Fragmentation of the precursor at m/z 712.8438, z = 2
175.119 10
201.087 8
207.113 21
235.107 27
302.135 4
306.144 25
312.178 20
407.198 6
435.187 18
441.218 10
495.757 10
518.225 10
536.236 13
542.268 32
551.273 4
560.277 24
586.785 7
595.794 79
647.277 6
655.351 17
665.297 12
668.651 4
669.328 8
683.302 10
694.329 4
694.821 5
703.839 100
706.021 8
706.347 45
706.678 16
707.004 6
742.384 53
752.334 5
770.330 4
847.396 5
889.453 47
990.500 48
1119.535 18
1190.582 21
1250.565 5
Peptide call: SFAETFSLTEHR (0.99)
PTMs: none | Theoretical neutral mass: 1423.6732 Da | Precursor mass error: -0.1 ppm | Intensity explained: 86% | Precursor neutral mass: 1423.673 Da | Residues whose order the peaks leave open: none
Fragment annotation: 175.12 -> y1; 201.09 -> int. AE; 207.11 -> a2; 235.11 -> b2; 302.14 -> int. AET; 306.14 -> b3; 312.18 -> y2; 435.19 -> b4; 441.22 -> y3; 495.76 -> y8(2+); 518.23 -> b5-H2O; 536.24 -> b5; 542.27 -> y4; 551.27 -> y9-H2O(2+); 560.28 -> y9(2+); 586.79 -> y10-H2O(2+); 595.79 -> y10(2+); 655.35 -> y5; 665.30 -> b6-H2O; 669.33 -> y11(2+); 683.30 -> b6; 703.84 -> precursor-H2O(2+); 742.38 -> y6; 752.33 -> b7-H2O; 770.33 -> b7; 889.45 -> y7; 990.50 -> y8; 1119.54 -> y9; 1190.58 -> y10; 1250.57 -> b11

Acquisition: Recorded for this sample: run type: standard. The peptide ions were fragmented by HCD. The peptides are synthetic standards.